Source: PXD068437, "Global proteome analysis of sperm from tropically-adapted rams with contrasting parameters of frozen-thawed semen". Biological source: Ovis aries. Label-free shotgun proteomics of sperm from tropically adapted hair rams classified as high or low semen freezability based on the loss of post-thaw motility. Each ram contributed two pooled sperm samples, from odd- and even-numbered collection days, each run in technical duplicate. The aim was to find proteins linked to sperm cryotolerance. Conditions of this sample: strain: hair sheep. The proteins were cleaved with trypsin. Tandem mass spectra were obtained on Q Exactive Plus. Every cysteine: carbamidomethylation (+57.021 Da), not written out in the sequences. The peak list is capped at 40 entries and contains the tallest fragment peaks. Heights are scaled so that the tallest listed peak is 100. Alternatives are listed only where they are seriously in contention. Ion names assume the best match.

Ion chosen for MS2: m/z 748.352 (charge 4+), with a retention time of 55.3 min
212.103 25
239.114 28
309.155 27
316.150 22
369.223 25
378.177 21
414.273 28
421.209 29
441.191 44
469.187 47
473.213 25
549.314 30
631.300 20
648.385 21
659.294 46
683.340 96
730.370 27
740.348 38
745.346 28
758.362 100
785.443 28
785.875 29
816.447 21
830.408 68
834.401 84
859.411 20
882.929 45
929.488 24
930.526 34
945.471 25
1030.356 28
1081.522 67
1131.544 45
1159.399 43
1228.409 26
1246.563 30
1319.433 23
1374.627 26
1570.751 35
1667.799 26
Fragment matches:
549.314: y4
648.385: y5 +V
785.443: y6 +H
945.471: y7 +C
1131.544: y9 +GE
1246.563: y10 +D
1374.627: y11 +Q
1570.751: y13 +PV
785.875: y13²⁺
1667.799: y14 +P
834.401: y14²⁺
882.929: y15²⁺ +P
239.114: b2 +HT
473.213: b4 +AY
659.294: b5 +W
758.362: b6 +V
740.348: b6-H2O
631.300: a5
730.370: a6
212.103: int(PN)
309.155: int(PPN)
469.187: int(PPNC)
Rank 1: HTAYWVPPNCPPPVQDGECHVNFIR, 99%
Chemical formula: C134H192N38O37S2
Monoisotopic mass: 2989.3752 Da
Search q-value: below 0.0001
Observed mass: 2989.379 Da